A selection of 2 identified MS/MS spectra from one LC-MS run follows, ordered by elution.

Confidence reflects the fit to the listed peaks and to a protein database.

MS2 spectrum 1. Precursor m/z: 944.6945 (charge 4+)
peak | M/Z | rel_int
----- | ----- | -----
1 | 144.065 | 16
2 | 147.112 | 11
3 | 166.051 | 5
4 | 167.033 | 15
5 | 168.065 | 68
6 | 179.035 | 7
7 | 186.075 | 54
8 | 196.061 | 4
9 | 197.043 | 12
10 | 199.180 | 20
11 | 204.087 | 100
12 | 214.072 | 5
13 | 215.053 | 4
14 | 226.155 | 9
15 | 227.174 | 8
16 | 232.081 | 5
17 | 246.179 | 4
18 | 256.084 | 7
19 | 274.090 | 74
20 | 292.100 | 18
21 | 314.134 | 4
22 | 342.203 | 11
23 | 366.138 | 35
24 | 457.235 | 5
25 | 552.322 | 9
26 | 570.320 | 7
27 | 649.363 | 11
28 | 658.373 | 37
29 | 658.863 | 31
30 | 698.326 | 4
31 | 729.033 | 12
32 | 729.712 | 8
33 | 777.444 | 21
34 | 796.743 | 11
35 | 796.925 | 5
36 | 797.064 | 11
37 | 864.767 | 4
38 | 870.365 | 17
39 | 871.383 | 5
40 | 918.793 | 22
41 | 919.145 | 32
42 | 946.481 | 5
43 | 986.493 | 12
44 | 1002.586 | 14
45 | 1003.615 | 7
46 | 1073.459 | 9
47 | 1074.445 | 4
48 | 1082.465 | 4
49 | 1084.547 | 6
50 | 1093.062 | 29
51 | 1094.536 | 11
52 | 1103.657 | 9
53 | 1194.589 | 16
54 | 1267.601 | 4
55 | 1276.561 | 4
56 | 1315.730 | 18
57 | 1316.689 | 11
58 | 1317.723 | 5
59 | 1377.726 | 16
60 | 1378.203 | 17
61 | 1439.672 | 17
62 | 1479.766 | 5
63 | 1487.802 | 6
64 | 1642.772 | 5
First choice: LLDLDPRPTMDGDPDTPKPVSFTVK plus O-linked sugar of composition HexNAc2Hex2NeuAc1 (+1021.360 Da), site not determined [high, 90%]
Annotated peaks: ox HexNAc fragment (144.065), y1 (147.112), ox HexNAc-2H2O (168.065), ox HexNAc-H2O (186.075), a2 (199.180), ox HexNAc (204.087), int. PK (226.155), b2 (227.174), y2 (246.179), ox NeuAc-H2O (274.090), ox NeuAc (292.100), int. PDT (314.134), b3 (342.203), ox HexHexNAc (366.138), y10²⁺ (552.322), b5 (570.320), b6-H2O (649.363), y12²⁺ (658.373), int. PRPTMD (698.326), y20³⁺ (729.033), y7 (777.444), Y0³⁺ (918.793), Y1³⁺ (986.493), y9 (1002.586), y20-NH3²⁺ (1084.547), y20²⁺ (1093.062), y10 (1103.657), y12 (1315.730), Y0²⁺ (1377.726), b13 (1439.672), y14 (1487.802)

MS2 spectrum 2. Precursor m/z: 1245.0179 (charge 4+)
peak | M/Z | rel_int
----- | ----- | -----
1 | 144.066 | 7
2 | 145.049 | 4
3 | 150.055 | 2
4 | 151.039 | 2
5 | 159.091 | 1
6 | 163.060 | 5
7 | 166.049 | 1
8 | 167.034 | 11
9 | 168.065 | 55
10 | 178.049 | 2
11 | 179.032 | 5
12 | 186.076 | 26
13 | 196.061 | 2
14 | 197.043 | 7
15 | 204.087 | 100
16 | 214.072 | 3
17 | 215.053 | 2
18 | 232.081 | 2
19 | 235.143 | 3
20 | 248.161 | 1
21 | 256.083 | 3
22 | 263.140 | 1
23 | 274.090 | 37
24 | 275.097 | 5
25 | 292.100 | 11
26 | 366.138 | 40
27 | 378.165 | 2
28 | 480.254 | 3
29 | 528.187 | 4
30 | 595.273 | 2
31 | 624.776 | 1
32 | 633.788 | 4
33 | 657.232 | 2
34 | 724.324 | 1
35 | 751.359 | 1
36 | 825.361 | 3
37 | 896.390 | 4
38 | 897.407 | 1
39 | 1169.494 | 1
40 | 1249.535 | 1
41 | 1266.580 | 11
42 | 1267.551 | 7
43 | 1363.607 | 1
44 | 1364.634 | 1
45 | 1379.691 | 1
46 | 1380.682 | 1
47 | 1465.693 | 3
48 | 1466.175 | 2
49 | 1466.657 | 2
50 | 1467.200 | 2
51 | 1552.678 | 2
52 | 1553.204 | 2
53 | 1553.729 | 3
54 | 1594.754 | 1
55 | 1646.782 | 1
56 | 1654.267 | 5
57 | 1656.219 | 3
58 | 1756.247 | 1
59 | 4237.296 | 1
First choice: VYDPLYC[+57.0215]ESVHN[+1872.6505]FTLPSWATEDTMTK [high, 90%]
PTMs: carbamidomethylation on C7 and an N-glycan of composition HexNAc3Hex6NeuAc1 on N12 | Order not fixed by the main ion series: V1-Y2, P4-Y6, C7-H11, N12-L15, S17-W18, T23-M24, T25-K26
Annotated peaks: ox HexNAc fragment (144.066), imm(W) (159.091), ox HexNAc-2H2O (168.065), ox HexNAc-H2O (186.076), ox HexNAc (204.087), a2 (235.143), y2 (248.161), b2 (263.140), ox NeuAc-H2O (274.090), ox NeuAc (292.100), ox HexHexNAc (366.138), b3 (378.165), y4 (480.254), ox Hex2HexNAc (528.187), y5 (595.273), y11-H2O²⁺ (624.776), y11²⁺ (633.788), ox HexHexNAcNeuAc (657.232), y6 (724.324), b6 (751.359), y7 (825.361), y8 (896.390), y10 (1169.494), y11-NH3 (1249.535), y11 (1266.580), b11 (1363.607), Y0²⁺ (1552.678), Y1²⁺ (1654.267)

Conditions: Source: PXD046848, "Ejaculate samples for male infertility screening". The sample was taken from Homo sapiens. Sample conditions: material: seminal plasma; clinical group: healthy normozoospermic fertile. The digestion used trypsin. Data acquired on Q Exactive HF.